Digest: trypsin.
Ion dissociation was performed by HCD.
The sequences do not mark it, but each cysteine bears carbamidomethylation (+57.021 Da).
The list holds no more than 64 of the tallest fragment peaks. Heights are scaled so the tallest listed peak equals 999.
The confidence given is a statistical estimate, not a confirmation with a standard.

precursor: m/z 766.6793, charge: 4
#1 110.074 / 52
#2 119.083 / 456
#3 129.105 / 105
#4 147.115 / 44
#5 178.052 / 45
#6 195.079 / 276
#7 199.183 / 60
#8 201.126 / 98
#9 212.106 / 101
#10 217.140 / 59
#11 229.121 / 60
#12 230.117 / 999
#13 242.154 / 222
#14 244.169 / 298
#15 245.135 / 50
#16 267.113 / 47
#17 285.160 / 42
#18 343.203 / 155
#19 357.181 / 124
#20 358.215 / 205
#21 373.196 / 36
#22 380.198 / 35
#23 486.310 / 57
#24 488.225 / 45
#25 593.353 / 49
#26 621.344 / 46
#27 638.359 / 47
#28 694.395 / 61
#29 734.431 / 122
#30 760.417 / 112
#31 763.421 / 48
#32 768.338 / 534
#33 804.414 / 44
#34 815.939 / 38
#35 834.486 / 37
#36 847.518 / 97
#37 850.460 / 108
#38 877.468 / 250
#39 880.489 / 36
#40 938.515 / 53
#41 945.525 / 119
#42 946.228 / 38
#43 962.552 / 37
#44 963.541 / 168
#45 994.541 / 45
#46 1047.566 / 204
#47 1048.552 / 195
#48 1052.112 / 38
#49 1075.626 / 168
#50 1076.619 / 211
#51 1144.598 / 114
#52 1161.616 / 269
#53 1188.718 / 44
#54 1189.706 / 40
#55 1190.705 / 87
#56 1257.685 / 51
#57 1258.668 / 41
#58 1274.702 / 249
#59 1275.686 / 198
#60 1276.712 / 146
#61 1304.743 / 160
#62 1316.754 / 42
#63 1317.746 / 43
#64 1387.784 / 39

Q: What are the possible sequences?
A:
  TQLQLEHLLLDLQMILNGINNYKNPK, 99%

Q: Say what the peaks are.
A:
| m/z | ion |
|---|---|
| 110.074 | imm(H) |
| 129.105 | y1-18 |
| 147.115 | y1 |
| 201.126 | int LD-28 |
| 212.106 | b2-18 |
| 217.140 | int MI-28 |
| 229.121 | int LD |
| 230.117 | b2 |
| 242.154 | int QL |
| 244.169 | y2 |
| 245.135 | int MI |
| 267.113 | int EH |
| 285.160 | int LNG |
| 343.203 | b3 |
| 357.181 | int DLQ |
| 358.215 | y3 |
| 373.196 | int LQM |
| 380.198 | int LEH |
| 486.310 | y4 |
| 488.225 | int DLQM |
| 694.395 | y12^2 |
| 763.421 | y6 |
| 850.460 | b7 |
| 877.468 | y7 |
| 880.489 | y15^2 |
| 945.525 | y24^3 |
| 963.541 | b8 |
| 994.541 | y17^2 |
| 1047.566 | y9 |
| 1076.619 | b9 |
| 1144.598 | y10-17 |
| 1161.616 | y10 |
| 1189.706 | b10 |
| 1257.685 | y11-17 |
| 1274.702 | y11 |
| 1304.743 | b11 |
| 1387.784 | y12 |

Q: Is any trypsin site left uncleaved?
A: Cleavage was missed after K23, for a total of 1.

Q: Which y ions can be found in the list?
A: y1, y2, y3, y4, y6, y7, y9, y10, y11, y12, y15, y17 and y24.

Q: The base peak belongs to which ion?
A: At m/z 230.117: b2, corresponding to the first 2 residues (TQ), charge 1+.